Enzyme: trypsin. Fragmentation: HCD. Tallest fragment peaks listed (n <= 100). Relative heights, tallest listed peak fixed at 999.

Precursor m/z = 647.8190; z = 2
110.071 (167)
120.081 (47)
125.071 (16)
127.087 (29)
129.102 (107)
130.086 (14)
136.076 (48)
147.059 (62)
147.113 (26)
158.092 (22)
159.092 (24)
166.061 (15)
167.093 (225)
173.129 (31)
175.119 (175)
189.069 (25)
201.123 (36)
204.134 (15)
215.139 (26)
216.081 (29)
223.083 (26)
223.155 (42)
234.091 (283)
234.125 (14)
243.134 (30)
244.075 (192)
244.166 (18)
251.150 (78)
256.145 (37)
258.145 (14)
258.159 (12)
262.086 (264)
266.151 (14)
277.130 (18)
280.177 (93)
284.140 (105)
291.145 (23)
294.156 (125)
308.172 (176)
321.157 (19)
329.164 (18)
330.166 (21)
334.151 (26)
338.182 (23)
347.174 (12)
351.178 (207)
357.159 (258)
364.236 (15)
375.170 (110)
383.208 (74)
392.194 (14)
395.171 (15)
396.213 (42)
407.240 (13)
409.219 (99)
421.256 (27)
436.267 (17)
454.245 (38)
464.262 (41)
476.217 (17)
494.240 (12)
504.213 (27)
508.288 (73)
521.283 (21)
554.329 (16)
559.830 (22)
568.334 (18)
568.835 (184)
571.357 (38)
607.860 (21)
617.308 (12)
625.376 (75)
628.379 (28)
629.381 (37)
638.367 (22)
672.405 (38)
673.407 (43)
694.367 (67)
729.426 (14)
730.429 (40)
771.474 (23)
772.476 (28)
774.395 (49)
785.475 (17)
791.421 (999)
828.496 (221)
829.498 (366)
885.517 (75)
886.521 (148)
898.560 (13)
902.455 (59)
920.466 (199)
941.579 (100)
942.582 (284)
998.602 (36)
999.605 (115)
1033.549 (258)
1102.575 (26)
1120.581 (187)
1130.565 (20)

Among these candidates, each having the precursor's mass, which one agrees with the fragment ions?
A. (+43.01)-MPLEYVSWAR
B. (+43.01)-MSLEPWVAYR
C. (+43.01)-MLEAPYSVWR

Best fit: B
b and y ions matched: 2 for A, 13 for B and 2 for C.

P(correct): 0.99
Explained peaks: 136.08 Y immonium, 147.06 a1, 158.09 y1-NH3, 159.09 W immonium, 173.13 internal SL-CO, 175.12 y1, 201.12 internal SL, 215.14 internal LE-CO, 234.09 a2, 243.13 internal LE, 244.08 b2-H2O, 256.15 internal PW-CO, 262.09 b2, 284.14 internal PW, 321.16 y2-NH3, 330.17 internal SLE, 338.18 y2, 347.17 a3, 357.16 b3-H2O, 375.17 b3, 383.21 internal PWV, 392.19 y3-NH3, 396.21 y6++, 409.22 y3, 454.25 internal PWVA, 476.22 a4, 504.21 b4, 508.29 y4, 617.31 internal PWVAY, 694.37 y5, 774.40 y6-NH3, 791.42 y6, 902.46 y7-H2O, 920.47 y7, 1033.55 y8, 1102.58 y9-H2O, 1120.58 y9